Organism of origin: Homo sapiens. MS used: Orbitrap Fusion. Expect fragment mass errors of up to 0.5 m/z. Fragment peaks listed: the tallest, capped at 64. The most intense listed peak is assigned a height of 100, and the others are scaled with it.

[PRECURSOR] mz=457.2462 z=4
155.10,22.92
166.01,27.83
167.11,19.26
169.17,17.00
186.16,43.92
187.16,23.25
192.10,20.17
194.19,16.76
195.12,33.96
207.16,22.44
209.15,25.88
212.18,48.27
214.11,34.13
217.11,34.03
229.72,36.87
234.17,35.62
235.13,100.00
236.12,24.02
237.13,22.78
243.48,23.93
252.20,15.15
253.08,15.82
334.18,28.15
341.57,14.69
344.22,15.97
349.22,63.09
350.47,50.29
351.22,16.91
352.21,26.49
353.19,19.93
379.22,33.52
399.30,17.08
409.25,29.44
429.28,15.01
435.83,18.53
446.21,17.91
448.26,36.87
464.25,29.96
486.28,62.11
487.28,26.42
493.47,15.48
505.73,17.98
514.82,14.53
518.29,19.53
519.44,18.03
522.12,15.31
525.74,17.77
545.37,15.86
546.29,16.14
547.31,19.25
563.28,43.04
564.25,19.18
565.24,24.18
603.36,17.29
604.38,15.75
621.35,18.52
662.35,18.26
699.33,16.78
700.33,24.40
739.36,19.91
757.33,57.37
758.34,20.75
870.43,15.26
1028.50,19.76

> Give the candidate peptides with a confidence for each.
DK[Label:13C(6)15N(2)]PHVNVGTIGHVDHGK[Label:13C(6)15N(2)], probability 0.99

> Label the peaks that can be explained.
155.10 is y1, 194.19 is y2-H2O, 195.12 is y2-NH3, 212.18 is y2, 234.17 is b2-H2O, 235.13 is b2-NH3, 252.20 is b2, 349.22 is y3 or b3, 379.22 is y7++, 435.83 is y8++, 446.21 is y4-H2O, 464.25 is y4, 486.28 is b4 or y9++, 493.47 is y14+++ or b14+++, 514.82 is y10++, 546.29 is y5-NH3, 563.28 is y5, 564.25 is y5 13C, 621.35 is y12++, 699.33 is b6, 700.33 is y6, 757.33 is y7, 758.34 is y7 13C, 870.43 is y8, 1028.50 is y10

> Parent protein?
Elongation factor Tu, mitochondrial (TUFM, P49411), residues 57 to 73.

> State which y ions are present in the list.
y1, y2, y4, y5, y6, y7, y8, y10 and y12.